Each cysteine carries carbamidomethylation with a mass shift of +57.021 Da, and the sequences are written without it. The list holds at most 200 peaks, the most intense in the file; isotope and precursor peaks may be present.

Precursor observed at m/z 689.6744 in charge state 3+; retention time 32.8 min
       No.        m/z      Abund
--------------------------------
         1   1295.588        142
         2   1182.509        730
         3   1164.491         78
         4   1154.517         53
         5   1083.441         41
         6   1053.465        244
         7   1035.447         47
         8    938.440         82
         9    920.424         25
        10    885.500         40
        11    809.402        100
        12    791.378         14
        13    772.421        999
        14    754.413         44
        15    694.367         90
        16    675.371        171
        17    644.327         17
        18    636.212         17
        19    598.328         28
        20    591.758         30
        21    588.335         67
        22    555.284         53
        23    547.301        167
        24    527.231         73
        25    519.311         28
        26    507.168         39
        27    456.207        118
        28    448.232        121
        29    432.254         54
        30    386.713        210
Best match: PHNVVFDEDEIPSGVDVAK (95%)
Modified residues: none | Explained intensity: 94% | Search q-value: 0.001 | Protein: Plastocyanin major isoform, chloroplastic (DRT112, P42699) | Location: 104-122 | Taxon: Arabidopsis thaliana | Observed mass: 2066.001 Da | Termini: one end was not made by the enzyme
What each peak is: 386.713 y8++, 432.254 y4+, 448.232 b4+, 456.207 internal PSGVD, 527.231 b9++, 547.301 b5+, 588.335 y6+, 591.758 b10++, 675.371 y7+, 694.367 b6+, 754.413 y8-H2O+, 772.421 y8+, 791.378 b7-H2O+, 809.402 b7+, 885.500 y9+, 920.424 b8-H2O+, 938.440 b8+, 1035.447 b9-H2O+, 1053.465 b9+, 1154.517 a10+, 1164.491 b10-H2O+, 1182.509 b10+, 1295.588 b11+

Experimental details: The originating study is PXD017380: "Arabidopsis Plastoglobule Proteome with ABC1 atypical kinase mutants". The sample derives from Arabidopsis thaliana. Sample details: strain: Col-0; time: 2.5 weeks growth; medium: soil, 16 hour photoperiod. Digested with trypsin. Mass spectrometer: Q Exactive.